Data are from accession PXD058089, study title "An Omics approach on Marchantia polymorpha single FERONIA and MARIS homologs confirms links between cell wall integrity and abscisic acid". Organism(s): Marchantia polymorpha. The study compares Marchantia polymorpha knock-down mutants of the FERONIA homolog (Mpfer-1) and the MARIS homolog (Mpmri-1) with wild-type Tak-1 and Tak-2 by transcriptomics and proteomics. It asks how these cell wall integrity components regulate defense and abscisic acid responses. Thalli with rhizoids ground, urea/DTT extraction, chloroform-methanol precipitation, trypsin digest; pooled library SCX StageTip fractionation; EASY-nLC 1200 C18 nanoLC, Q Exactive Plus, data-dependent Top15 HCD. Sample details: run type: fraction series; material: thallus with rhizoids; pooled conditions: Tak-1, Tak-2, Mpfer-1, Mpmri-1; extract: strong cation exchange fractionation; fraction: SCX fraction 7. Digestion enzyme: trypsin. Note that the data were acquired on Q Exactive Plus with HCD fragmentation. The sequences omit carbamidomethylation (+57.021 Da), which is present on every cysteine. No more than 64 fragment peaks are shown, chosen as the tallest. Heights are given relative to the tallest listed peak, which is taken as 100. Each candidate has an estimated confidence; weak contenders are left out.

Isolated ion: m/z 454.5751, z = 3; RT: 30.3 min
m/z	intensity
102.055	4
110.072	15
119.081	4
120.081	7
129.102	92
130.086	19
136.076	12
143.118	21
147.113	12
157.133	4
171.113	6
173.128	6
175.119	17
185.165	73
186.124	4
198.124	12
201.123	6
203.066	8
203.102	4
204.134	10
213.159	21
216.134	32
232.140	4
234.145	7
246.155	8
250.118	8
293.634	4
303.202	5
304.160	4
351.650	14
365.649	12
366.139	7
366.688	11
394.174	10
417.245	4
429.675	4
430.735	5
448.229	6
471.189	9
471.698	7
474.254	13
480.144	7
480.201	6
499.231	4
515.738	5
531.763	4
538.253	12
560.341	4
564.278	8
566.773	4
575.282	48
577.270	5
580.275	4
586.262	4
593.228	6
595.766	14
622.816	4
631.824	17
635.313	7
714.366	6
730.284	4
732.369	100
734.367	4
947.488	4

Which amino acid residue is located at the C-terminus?
Lysine, K.

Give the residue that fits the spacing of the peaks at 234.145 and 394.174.
A residue mass of 160.031, that of cysteine (C) with carbamidomethylation, matches the observed gap of 160.029.

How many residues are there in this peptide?
The peptide is 13 residues long.

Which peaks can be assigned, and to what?
129.102 -> y1-18, 130.086 -> y1-17, 143.118 -> GL-28 internal, 147.113 -> y1, 171.113 -> GL internal, 173.128 -> LS-28 internal, 185.165 -> a2, 201.123 -> LS internal, 203.066 -> SD internal, 213.159 -> b2, 216.134 -> y2-18, 234.145 -> y2, 366.688 -> y7^2+, 394.174 -> y3, 430.735 -> y8^2+, 474.254 -> y9^2+, 499.231 -> PAGLC internal, 531.763 -> y10^2+, 564.278 -> y5, 566.773 -> y11-17^2+, 575.282 -> y11^2+, 586.262 -> PAGLCS internal, 622.816 -> y12-18^2+, 631.824 -> y12^2+, 635.313 -> y6, 714.366 -> y7-18, 732.369 -> y7, 947.488 -> y9

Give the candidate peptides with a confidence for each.
  VLSDSKPAGLCSK: 99%